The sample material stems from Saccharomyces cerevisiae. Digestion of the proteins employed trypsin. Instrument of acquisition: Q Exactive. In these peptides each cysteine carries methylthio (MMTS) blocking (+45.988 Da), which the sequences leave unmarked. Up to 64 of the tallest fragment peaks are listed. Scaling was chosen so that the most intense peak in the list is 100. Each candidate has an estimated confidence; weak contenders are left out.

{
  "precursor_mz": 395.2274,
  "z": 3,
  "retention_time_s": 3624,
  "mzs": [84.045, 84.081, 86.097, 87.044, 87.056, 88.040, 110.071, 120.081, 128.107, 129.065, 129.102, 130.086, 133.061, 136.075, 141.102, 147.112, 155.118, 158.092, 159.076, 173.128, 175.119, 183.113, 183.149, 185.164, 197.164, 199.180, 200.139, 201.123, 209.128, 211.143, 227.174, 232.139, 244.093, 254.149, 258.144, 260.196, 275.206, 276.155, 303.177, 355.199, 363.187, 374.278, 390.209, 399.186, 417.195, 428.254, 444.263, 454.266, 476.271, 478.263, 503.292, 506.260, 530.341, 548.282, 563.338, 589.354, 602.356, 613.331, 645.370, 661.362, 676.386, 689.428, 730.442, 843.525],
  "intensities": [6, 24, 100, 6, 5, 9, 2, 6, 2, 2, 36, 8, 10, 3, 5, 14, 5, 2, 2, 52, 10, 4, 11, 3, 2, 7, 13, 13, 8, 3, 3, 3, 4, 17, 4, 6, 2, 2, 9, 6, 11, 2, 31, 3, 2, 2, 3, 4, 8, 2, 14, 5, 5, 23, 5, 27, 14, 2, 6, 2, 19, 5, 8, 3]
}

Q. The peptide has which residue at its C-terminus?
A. Lysine (K).

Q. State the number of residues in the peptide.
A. Peptide length = 11 residues.

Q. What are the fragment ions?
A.
mz,ion
147.112,y1
275.206,y2
374.278,y3
730.442,y7
843.525,y8
244.093,b2
129.102,y1-18
130.086,y1-17
88.040,a1
84.045,Q-17 immonium
84.081,K-17 immonium
86.097,L/I immonium

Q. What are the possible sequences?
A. DQPLGADIVKK, probability 99%

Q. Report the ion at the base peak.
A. m/z 86.097: L/I immonium, the immonium ion of leucine or isoleucine.

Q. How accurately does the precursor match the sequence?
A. Expected m/z 395.2276; deviation -0.4 ppm.

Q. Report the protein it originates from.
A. Cyclin-dependent kinase 1 (CDC28, P00546), residues 105 to 115.

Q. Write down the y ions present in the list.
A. y1, y2, y3, y7 and y8.